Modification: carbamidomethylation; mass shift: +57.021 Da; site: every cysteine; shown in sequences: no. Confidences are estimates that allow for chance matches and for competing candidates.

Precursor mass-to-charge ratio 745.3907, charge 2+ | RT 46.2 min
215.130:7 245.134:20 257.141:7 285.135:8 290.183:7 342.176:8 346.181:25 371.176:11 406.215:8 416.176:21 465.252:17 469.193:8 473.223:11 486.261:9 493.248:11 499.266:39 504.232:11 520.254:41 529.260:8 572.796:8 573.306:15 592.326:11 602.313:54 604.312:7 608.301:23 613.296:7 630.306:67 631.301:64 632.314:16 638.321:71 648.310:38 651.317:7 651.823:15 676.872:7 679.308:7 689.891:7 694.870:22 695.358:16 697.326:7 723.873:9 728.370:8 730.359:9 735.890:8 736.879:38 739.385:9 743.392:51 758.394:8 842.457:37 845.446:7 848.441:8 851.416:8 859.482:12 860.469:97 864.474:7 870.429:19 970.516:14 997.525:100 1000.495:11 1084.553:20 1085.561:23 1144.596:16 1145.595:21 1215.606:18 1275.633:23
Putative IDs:
- TIMFHIVQNMQK - 99%
Theoretical neutral mass: 1488.7581 Da | Mass error: +5.8 ppm | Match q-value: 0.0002
Matched peaks:
997.53: y(8)
860.47: y(7)
638.32: y(10)++
630.31: b(5)
602.31: a(5)
743.39: b(6)
520.25: y(4)
499.27: y(8)++
736.88: precursor-NH3++
648.31: y(5)
842.46: b(7)
346.18: b(3)
1085.56: b(9) M+1
1275.63: y(10)
608.30: b(10)++
694.87: y(11)++
416.18: int. MFH
1145.60: y(9) M+1
245.13: int. IM
1084.55: b(9)
1215.61: b(10)
465.25: a(4)
1144.60: y(9)
970.52: b(8)
493.25: b(4)
730.36: y(6)-NH3
342.18: int. VQN
572.80: y(9)++
406.22: y(3)
529.26: int. IMFH
285.14: int. FH
257.14: int. FH-CO

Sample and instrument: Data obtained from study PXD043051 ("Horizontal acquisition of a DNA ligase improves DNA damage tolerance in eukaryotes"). The sample originates from Adineta vaga. Sample conditions: material: whole animal soluble protein extract. Protease: trypsin. The peptides were measured on timsTOF Pro.